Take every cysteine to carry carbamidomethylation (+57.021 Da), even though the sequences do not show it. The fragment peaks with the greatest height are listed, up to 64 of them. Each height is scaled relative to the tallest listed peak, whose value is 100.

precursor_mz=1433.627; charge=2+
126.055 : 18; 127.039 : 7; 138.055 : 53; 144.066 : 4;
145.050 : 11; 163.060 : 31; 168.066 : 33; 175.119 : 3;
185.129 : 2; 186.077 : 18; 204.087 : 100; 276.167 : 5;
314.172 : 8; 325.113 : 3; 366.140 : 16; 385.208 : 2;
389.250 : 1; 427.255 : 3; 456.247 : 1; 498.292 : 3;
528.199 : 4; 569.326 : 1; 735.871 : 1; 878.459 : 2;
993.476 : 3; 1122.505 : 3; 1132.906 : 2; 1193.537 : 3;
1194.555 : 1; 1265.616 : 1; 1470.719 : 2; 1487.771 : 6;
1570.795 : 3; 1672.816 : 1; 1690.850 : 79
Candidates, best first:
1. LAELAAEDTAN(HexNAc2Hex6)ITR	0.90
Mods: an N-glycan of composition HexNAc2Hex6 on N11; Calculated monoisotopic mass: 2865.2384 Da; Bonds covered: 8 of 13; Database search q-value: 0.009; From protein: Invariant surface glycoprotein (Tb927.5.309b, B2ZWC1); Neutral mass: 2865.239 Da; Order not shown by the fragments: L1-A2, E7-N11
Peak labels: 175.119 is y1, 276.167 is y2, 389.250 is y3, 185.129 is b2, 314.172 is b3, 427.255 is b4, 498.292 is b5, 569.326 is b6, 138.055 is ox HexNAc fragment, 144.066 is ox HexNAc fragment, 168.066 is ox HexNAc-2H2O, 186.077 is ox HexNAc-H2O, 204.087 is ox HexNAc, 366.140 is ox HexHexNAc, 1487.771 is Y0, 1690.850 is Y1, 385.208 is AELA internal

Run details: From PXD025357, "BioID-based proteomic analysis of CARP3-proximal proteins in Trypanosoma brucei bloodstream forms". The sample originates from Trypanosoma brucei. Sample details: material: cells; time: bloodstream form. The proteins underwent trypsin digestion. Instrument used: Q Exactive. Processing: isotope clusters collapsed and converted to charge 1; other peaks left as measured.